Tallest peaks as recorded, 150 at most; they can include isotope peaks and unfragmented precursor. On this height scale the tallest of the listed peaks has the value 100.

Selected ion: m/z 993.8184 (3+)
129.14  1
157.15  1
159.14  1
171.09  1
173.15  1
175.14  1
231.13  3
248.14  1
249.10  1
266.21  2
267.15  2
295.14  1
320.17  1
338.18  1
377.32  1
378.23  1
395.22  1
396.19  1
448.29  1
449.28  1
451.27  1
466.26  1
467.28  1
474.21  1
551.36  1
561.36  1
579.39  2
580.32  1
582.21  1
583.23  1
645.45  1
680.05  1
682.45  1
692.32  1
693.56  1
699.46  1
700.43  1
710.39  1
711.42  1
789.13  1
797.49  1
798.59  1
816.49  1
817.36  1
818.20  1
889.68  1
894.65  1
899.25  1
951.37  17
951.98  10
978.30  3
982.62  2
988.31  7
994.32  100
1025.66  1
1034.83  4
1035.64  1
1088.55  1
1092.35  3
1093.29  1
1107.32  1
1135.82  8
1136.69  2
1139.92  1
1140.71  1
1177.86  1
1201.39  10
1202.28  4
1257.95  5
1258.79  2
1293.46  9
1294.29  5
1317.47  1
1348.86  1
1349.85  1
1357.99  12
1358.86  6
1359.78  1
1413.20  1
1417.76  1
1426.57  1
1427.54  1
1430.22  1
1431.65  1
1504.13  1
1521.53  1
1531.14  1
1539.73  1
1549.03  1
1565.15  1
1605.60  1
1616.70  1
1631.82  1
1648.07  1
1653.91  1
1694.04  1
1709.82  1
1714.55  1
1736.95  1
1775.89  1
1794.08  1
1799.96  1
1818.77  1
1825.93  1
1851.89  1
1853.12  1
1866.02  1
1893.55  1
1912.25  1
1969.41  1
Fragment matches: 175.14 = y1, 899.25 = y16²⁺, 978.30 = y18²⁺, 1034.83 = y19²⁺, 1092.35 = y20²⁺, 1135.82 = y21²⁺, 1201.39 = y22²⁺, 1257.95 = y23²⁺, 1293.46 = y24²⁺, 1357.99 = y25²⁺, 1426.57 = y26²⁺, 951.37 = y26³⁺, 266.21 = b2, 395.22 = b3, 466.26 = b4, 579.39 = b5, 710.39 = b6, 797.49 = b7, 1348.86 = y25-H2O²⁺, 248.14 = b2-H2O, 249.10 = b2-NH3, 377.32 = b3-H2O, 448.29 = b4-H2O, 561.36 = b5-H2O, 378.23 = b3-H2O 13C, 396.19 = b3 13C, 467.28 = b4 13C, 580.32 = b5 13C, 711.42 = b6 13C, 798.59 = b7 13C
Best candidate: KHEALMSDLSAYGSSIQALREQAQSCR
Estimated probability: 99%
PTMs: none
Molecular formula: C123H203N39O43S2
Calculated mass: 2978.4338 Da
Precursor mass error: -0.2 ppm
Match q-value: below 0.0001
Protein: Spectrin alpha chain, non-erythrocytic 1 (Sptan1, P16546)
Protein positions: 931-957
Order not fixed by the main ion series: S10-A11, Y12-C26

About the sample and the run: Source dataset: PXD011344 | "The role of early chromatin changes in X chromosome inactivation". The origin of the sample is Mus musculus. Conditions of this sample: strain: TX1072 female embryonic stem cell line or derived clone; material: embryonic stem cell nuclear extract; extract: anti-FLAG immunoprecipitation, on-bead digest. The enzyme used for digestion was trypsin. Recorded with HCD fragmentation (instrument: Orbitrap Fusion). MS2 resolution: low (0.5 m/z tolerance).